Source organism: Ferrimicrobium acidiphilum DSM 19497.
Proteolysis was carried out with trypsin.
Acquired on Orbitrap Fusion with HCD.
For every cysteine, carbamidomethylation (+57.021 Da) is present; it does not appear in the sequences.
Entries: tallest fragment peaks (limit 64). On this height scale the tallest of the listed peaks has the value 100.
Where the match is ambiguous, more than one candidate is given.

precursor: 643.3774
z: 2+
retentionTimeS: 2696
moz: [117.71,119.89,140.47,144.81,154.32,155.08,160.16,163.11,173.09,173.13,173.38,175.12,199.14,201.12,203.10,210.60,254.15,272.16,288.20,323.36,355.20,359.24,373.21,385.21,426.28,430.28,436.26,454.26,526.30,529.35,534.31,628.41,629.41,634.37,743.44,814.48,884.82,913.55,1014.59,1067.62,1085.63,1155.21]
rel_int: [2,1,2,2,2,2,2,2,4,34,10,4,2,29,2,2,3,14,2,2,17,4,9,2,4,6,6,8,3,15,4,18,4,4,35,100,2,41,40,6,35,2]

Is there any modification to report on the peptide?
No, none.

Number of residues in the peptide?
The peptide is 13 residues long.

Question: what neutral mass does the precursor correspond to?
From (m/z − 1.00728) × 2 we get 1284.740 Da.

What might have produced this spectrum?
#1 SLATVADVVAALR (prob. 0.99)

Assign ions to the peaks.
y(8) = 814.48, y(9) = 913.55, y(10) = 1014.59, y(11) = 1085.63, y(7) = 743.44, a(2) = 173.13, b(2) = 201.12, y(6) = 628.41, b(4)-H2O = 355.20, y(5) = 529.35, b(3) = 272.16, b(4) = 373.21, b(5)-H2O = 454.26, y(4) = 430.28, y(11)-H2O = 1067.62, precursor-H2O(2+) = 634.37, internal-AT = 173.09, y(11)-H2O(2+) = 534.31, y(1) = 175.12, y(3) = 359.24, b(3)-H2O = 254.15, y(2) = 288.20, internal-VADV = 385.21, internal-VV = 199.14, internal-AT-H2O = 155.08

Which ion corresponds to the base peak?
The ion y(8) gives the peak at m/z 814.48; it corresponds to the last 8 residues (ADVVAALR), charge 1+.